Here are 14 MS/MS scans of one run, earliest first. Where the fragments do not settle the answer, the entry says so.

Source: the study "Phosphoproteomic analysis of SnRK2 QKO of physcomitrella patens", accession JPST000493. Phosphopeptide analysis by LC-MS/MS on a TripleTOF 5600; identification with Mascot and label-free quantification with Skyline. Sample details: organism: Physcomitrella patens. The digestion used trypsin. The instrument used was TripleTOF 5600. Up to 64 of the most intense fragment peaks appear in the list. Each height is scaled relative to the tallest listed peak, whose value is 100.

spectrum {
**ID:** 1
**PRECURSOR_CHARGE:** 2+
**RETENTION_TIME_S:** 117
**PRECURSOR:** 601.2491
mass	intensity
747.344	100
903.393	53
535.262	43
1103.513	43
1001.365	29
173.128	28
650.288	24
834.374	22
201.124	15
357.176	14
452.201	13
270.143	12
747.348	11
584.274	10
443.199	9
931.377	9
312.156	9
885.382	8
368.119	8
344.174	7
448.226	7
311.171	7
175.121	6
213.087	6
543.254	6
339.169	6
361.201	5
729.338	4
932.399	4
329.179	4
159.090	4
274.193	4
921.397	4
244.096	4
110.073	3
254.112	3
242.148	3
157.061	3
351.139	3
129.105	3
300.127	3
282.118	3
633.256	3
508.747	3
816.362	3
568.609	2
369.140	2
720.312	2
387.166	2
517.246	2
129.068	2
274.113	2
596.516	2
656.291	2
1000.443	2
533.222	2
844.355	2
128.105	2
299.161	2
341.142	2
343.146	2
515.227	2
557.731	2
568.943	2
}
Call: SLS[+79.9663]SPDSSWR (confident)
Assignments: 159.09 immonium W, 173.13 a2, 175.12 y1, 201.12 b2, 213.09 int. PD, 270.14 b3-H3PO4, 344.17 y2-NH3, 357.18 b4-H3PO4, 361.20 y2, 368.12 b3, 448.23 y3, 452.20 y8-H3PO4^2+, 508.75 y9-H3PO4^2+, 517.25 y4-H2O, 535.26 y4, 557.73 y9^2+, 633.26 y5-NH3, 650.29 y5, 656.29 b7-H3PO4, 729.34 y6-H2O, 747.34 y6, 816.36 y7-H2O, 834.37 y7, 903.39 y8-H3PO4, 1001.37 y8

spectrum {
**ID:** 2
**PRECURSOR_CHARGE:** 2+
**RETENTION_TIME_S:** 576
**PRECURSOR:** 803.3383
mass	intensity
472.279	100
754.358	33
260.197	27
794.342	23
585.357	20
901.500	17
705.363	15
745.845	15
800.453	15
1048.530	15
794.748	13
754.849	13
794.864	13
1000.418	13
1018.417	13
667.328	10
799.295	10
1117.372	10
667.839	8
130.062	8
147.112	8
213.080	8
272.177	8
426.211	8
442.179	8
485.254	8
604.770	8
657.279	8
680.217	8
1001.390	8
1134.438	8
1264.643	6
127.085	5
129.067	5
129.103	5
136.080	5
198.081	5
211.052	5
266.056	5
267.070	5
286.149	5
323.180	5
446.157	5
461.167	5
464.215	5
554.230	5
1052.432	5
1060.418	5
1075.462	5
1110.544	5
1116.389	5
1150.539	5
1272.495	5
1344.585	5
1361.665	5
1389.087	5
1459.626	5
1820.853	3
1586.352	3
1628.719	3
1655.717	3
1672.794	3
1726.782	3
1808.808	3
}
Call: SSS[+79.9663]DTM[+15.9949]TNTLPDLK (possible); else SSSDT[+79.9663]M[+15.9949]TNTLPDLK (unlikely); else SS[+79.9663]SDTM[+15.9949]TNTLPDLK (unlikely); else S[+79.9663]SSDTM[+15.9949]TNTLPDLK (unlikely)
Assignments, taking the likeliest candidate: 129.10 y1-H2O, 147.11 y1, 260.20 y2, 472.28 y4, 585.36 y5, 667.33 y12-H3PO4^2+, 754.36 parent-H3PO4^2+, 794.34 parent-H2O^2+, 800.45 y7, 901.50 y8, 1048.53 y9, 1116.39 b10-H2O, 1117.37 b10-NH3

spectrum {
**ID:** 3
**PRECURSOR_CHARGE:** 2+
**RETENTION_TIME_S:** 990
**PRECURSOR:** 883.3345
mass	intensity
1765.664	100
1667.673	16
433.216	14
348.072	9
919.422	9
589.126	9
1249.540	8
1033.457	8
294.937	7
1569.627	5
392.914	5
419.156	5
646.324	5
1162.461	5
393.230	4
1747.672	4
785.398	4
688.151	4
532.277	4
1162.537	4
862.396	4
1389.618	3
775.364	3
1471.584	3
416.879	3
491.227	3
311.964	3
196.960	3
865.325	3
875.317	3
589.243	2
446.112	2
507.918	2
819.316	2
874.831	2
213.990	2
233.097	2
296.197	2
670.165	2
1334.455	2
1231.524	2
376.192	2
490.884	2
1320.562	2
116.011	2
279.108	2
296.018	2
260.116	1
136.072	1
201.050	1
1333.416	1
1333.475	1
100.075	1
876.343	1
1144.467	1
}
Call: YDS[+79.9663]ASENGSENVGSNR (confident)
Assignments: 136.07 immonium Y, 376.19 y3, 419.16 b4-H3PO4, 433.22 y4, 532.28 y5, 646.32 y6, 775.36 y7, 862.40 y8, 874.83 parent-NH3^2+, 919.42 y9, 1033.46 y10, 1231.52 y12-H2O, 1249.54 y12, 1320.56 y13, 1333.48 b12, 1389.62 y14-H3PO4, 1765.66 parent

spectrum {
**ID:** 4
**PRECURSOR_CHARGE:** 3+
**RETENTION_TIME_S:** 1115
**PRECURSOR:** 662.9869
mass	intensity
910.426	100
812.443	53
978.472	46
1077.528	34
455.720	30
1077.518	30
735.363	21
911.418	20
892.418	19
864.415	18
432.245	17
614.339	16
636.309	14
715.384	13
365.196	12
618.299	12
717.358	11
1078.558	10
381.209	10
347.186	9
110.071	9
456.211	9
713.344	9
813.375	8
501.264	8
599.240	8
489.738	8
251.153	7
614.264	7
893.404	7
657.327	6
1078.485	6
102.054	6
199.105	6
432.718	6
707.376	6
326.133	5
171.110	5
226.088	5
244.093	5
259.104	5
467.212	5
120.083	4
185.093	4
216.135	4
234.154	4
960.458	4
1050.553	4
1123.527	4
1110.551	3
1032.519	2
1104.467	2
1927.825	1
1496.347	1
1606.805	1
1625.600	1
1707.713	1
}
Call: HLNPSSVENVPTLS[+79.9663]PTSK (confident)
Assignments: 102.05 immonium E, 110.07 immonium H, 185.09 int. PS, 199.11 int. PT, 216.14 y2-H2O, 244.09 int. EN, 251.15 b2, 347.19 b3-H2O, 365.20 b3, 432.25 y4, 432.72 b8^2+, 455.72 y8^2+, 489.74 b9^2+, 501.26 y5-H3PO4, 599.24 y5, 614.34 y6-H3PO4, 618.30 b6-H2O, 636.31 b6, 657.33 parent-NH3^3+, 715.38 y7-H3PO4, 717.36 b7-H2O, 812.44 y8-H3PO4, 813.38 y7, 864.42 b8, 892.42 y8-H2O, 893.40 y8-NH3, 910.43 y8, 960.46 b9-H2O, 978.47 b9, 1077.53 b10, 1123.53 y10

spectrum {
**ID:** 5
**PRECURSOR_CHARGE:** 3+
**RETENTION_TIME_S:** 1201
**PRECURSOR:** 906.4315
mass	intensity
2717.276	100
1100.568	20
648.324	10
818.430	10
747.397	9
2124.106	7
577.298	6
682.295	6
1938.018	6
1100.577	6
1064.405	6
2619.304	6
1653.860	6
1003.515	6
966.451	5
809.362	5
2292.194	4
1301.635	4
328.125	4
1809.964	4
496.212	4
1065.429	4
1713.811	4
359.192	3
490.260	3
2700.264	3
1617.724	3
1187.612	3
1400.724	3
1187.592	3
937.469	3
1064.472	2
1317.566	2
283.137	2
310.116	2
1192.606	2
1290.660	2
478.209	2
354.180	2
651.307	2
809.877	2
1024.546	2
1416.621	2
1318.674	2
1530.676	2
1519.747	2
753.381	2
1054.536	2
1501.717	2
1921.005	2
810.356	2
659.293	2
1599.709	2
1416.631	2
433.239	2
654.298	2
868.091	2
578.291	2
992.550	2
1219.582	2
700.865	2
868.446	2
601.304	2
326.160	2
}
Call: S[+79.9663]GSGGPAWQRPGVVNSPGQAVASGSQAK (possible); else SGS[+79.9663]GGPAWQRPGVVNSPGQAVASGSQAK (possible)
Assignments, taking the likeliest candidate: 283.14 int. PGQ, 328.13 b5-H3PO4, 433.24 y4, 490.26 y5, 496.21 b7-H3PO4, 577.30 y6, 648.32 y7, 659.29 b13^2+, 682.30 b8-H3PO4, 700.87 y15^2+, 747.40 y8, 809.36 b16^2+, 810.36 b9-H3PO4, 818.43 y9, 966.45 b10-H3PO4, 1003.52 y11, 1100.57 y12, 1187.59 y13, 1219.58 b13-H3PO4, 1301.64 y14, 1317.57 b13, 1318.67 b14-H3PO4, 1400.72 y15, 1416.63 b14, 1519.75 b16-H3PO4, 1530.68 b15, 1599.71 b16-H2O, 1617.72 b16, 1653.86 y18, 1809.96 y19, 1921.01 y20-NH3, 1938.02 y20, 2124.11 y21, 2292.19 y23, 2717.28 parent

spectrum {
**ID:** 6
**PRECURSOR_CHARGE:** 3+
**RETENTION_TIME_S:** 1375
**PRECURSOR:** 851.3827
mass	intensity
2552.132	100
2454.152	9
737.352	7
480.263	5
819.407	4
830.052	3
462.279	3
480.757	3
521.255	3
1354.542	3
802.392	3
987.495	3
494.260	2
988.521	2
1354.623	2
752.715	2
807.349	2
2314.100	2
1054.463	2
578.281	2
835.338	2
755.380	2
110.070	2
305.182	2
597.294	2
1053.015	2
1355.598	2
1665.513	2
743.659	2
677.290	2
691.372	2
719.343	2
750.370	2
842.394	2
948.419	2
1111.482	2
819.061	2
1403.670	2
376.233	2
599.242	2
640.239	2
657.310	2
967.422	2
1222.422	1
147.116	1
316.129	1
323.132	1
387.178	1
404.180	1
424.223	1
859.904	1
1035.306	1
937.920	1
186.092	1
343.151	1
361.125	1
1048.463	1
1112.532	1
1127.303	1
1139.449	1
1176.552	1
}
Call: GT[+79.9663]PIRDDLHINEGSEM[+15.9949]LGSESAK (confident)
Assignments: 110.07 immonium H, 147.12 y1, 305.18 y3, 494.26 b9-H3PO4^2+, 521.26 y5, 578.28 y6, 691.37 y7, 737.35 b7-H3PO4, 830.05 parent-CH4SO^3+, 835.34 b7, 948.42 b8, 967.42 y9, 987.50 b9-H3PO4, 1054.46 y10, 1111.48 y11, 1403.67 y14-CH4SO, 2314.10 y21, 2552.13 parent

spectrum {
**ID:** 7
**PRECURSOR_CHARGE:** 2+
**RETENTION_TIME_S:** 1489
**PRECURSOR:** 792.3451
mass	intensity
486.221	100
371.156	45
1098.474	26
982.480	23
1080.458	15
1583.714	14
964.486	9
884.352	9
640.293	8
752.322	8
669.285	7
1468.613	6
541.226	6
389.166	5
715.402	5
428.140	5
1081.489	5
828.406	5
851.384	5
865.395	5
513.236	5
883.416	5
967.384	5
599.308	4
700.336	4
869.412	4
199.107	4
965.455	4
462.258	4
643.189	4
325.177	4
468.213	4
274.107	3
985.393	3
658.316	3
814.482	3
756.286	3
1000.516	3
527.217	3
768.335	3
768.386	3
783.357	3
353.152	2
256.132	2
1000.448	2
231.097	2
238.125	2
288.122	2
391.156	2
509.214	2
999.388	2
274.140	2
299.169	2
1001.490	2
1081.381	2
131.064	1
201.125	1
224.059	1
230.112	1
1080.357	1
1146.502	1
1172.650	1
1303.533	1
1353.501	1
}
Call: VSSSS[+79.9663]DLQTIPTGDP (possible); else VSSS[+79.9663]SDLQTIPTGDP (possible); else VSS[+79.9663]SSDLQTIPTGDP (unlikely); else VS[+79.9663]SSSDLQTIPTGDP (unlikely)
Assignments, taking the likeliest candidate: 199.11 int. PT, 230.11 int. QT, 231.10 y2, 256.13 b3-H2O, 274.11 int. TGD, 274.14 b3, 288.12 y3, 371.16 y4-H2O, 389.17 y4, 468.21 y5-H2O, 486.22 y5, 599.31 y6, 643.19 b6, 658.32 b7-H3PO4, 756.29 b7, 828.41 y8, 884.35 b8, 967.38 b9-H2O, 985.39 b9, 1080.46 b10-H2O, 1098.47 b10, 1468.61 b14

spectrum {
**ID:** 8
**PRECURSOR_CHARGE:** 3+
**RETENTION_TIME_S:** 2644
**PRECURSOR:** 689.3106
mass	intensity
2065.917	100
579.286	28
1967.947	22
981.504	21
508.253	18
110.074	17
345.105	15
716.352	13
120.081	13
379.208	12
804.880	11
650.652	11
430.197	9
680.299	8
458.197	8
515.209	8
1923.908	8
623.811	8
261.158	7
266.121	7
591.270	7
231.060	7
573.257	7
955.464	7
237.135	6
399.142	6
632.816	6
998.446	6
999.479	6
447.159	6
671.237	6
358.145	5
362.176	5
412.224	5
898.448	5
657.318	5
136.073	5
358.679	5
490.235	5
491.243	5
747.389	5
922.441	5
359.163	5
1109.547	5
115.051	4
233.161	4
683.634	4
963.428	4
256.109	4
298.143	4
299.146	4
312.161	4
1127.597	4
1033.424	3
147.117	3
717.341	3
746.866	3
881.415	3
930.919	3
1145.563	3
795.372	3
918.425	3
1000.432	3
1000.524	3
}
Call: GGDDLFVHQTS[+79.9663]IHAEGFR (probable); else GGDDLFVHQT[+79.9663]SIHAEGFR (unlikely)
Assignments, taking the likeliest candidate: 110.07 immonium H, 115.05 b2, 120.08 immonium F, 345.11 b4, 358.68 y6^2+, 379.21 y3, 430.20 a5, 458.20 b5, 490.24 y4-H2O, 508.25 y4, 579.29 y5, 632.82 y11-H3PO4^2+, 683.63 parent-NH3^3+, 716.35 y6, 795.37 b15-H3PO4^2+, 804.88 y13^2+, 898.45 y8-H3PO4, 2065.92 parent

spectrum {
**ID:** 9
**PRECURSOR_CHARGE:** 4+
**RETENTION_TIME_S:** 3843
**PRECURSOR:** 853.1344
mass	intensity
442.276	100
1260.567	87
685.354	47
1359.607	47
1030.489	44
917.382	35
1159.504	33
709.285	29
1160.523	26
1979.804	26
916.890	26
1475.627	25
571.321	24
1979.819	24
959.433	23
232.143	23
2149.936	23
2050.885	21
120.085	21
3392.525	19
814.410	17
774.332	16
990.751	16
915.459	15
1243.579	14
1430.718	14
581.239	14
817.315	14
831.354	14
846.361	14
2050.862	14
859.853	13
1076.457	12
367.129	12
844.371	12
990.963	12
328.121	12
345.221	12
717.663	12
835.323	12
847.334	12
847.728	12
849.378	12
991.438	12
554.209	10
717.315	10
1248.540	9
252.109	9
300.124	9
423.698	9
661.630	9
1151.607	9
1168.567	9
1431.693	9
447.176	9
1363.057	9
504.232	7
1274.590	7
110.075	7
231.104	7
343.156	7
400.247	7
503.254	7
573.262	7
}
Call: HNDDVQHIWESNADGNFAVTEDTENEPLGR (probable)
Assignments: 232.14 y2, 252.11 b2, 345.22 y3, 367.13 b3, 442.28 y4, 571.32 y5, 573.26 b9^2+, 581.24 b5, 685.35 y6, 709.29 b6, 717.32 b19^3+, 814.41 y7, 831.35 b14^2+, 846.36 b7, 859.85 b15^2+, 915.46 y8, 916.89 b16^2+, 959.43 b8, 1030.49 y9, 1159.50 y10, 1260.57 y11, 1363.06 b24^2+, 1475.63 b12, 1979.82 b17, 2050.86 b18, 2149.94 b19

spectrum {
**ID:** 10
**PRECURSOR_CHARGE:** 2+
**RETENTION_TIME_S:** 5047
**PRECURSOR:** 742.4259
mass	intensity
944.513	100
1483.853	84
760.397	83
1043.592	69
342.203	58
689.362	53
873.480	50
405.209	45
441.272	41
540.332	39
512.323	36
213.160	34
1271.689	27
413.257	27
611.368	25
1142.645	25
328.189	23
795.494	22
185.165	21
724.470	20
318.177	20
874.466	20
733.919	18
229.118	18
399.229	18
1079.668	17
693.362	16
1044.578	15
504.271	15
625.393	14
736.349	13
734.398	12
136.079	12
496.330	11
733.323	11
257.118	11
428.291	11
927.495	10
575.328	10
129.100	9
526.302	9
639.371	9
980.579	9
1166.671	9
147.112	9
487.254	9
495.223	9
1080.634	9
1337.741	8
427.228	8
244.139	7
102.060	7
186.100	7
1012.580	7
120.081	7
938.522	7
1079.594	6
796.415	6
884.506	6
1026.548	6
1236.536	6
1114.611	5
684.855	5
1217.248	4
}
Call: LVEVVAIANAVSGNK (confident)
Assignments: 129.10 y1-H2O, 147.11 y1, 185.17 a2, 213.16 b2, 229.12 int. VE, 318.18 y3, 328.19 int. VEV, 342.20 b3, 405.21 y4, 441.27 b4, 487.25 y5-NH3, 504.27 y5, 540.33 b5, 611.37 b6, 689.36 y7, 724.47 b7, 733.92 parent-NH3^2+, 760.40 y8, 795.49 b8, 873.48 y9, 927.50 y10-NH3, 944.51 y10, 980.58 b10, 1026.55 y11-NH3, 1043.59 y11, 1142.65 y12, 1166.67 b12, 1271.69 y13, 1337.74 b14, 1483.85 parent

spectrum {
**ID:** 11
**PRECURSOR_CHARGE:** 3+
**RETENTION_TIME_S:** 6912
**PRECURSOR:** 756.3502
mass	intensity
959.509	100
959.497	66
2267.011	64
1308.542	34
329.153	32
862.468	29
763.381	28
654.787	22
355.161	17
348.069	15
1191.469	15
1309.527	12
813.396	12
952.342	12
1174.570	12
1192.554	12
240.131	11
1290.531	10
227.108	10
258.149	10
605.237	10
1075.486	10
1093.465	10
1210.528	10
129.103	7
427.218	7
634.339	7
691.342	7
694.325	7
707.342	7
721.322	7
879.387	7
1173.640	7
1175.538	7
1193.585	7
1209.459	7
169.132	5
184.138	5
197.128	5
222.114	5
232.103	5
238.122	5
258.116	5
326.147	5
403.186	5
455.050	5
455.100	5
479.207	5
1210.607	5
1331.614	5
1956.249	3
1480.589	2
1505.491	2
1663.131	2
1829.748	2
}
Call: EKPEQESS[+79.9663]VDVPVEEGTTVK (possible); else EKPEQES[+79.9663]SVDVPVEEGTTVK (unlikely)
Assignments, taking the likeliest candidate: 129.10 y1-H2O, 240.13 b2-H2O, 258.15 b2, 355.16 int. PEQ, 605.24 b10^2+, 634.34 y6, 763.38 y7, 862.47 y8, 959.51 y9, 1191.47 b10-H2O, 1209.46 b10, 1290.53 b11-H2O, 1308.54 b11

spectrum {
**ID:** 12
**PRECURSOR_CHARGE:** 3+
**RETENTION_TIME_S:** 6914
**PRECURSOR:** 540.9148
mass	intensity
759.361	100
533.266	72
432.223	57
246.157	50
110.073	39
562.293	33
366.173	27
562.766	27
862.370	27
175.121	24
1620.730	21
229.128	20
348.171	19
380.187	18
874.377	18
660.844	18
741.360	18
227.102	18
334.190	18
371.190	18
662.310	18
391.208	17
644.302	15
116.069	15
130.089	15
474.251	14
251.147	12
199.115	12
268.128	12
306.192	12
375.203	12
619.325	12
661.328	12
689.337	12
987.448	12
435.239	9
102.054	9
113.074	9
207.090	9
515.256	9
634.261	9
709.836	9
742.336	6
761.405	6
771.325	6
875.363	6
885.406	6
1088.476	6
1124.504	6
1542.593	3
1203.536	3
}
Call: TTT[+79.9663]IHIDPETGEAR (possible); else TT[+79.9663]TIHIDPETGEAR (unlikely); else T[+79.9663]TTIHIDPETGEAR (unlikely)
Assignments, taking the likeliest candidate: 102.05 immonium E, 110.07 immonium H, 175.12 y1, 227.10 int. PE, 229.13 y2-NH3, 246.16 y2, 375.20 y3, 380.19 y7^2+, 432.22 y4, 515.26 y5-H2O, 533.27 y5, 562.77 y10^2+, 634.26 b5, 644.30 y6-H2O, 662.31 y6, 741.36 y7-H2O, 742.34 y7-NH3, 759.36 y7, 862.37 b7, 874.38 y8, 1088.48 b9, 1620.73 parent

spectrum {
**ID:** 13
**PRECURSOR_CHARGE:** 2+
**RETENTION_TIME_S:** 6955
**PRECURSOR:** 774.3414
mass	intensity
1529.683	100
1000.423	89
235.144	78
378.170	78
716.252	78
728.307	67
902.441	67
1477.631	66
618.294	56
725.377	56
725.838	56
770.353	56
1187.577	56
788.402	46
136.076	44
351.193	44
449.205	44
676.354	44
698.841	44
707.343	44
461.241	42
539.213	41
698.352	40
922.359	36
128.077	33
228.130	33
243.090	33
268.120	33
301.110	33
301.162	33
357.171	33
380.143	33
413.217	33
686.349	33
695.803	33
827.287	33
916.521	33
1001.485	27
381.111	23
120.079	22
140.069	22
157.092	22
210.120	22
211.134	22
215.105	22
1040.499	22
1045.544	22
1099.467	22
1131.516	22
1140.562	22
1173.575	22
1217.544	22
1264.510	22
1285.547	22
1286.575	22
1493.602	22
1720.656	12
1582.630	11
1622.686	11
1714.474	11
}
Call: YVDAVNGISETGS[+79.9663]R (likely); else YVDAVNGISET[+79.9663]GSR (unlikely); else YVDAVNGIS[+79.9663]ETGSR (unlikely)
Assignments, taking the likeliest candidate: 136.08 immonium Y, 235.14 a2, 301.16 y3-H3PO4, 378.17 b3, 449.21 b4, 618.29 y6-H3PO4, 716.25 y6, 788.40 y8-H3PO4, 902.44 b9-NH3, 1000.42 y9, 1001.49 y10-H3PO4, 1099.47 y10, 1131.52 b11-H2O, 1187.58 y12-H3PO4, 1285.55 y12

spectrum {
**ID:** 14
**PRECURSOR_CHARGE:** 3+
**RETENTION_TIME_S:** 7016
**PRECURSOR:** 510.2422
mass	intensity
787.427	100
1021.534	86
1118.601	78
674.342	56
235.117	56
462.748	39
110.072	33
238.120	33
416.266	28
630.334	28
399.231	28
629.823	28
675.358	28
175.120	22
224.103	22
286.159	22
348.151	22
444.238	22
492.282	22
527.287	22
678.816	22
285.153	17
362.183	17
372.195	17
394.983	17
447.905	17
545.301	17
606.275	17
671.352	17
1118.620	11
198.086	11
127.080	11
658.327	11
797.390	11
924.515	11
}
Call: ATS[+79.9663]APPHLEELQR (confident)
Assignments: 110.07 immonium H, 175.12 y1, 235.12 int. PH, 399.23 y3-NH3, 416.27 y3, 462.75 y7^2+, 527.29 y4-H2O, 545.30 y4, 629.82 y11-H3PO4^2+, 674.34 y5, 678.82 y11^2+, 787.43 y6, 1021.53 y8, 1118.60 y9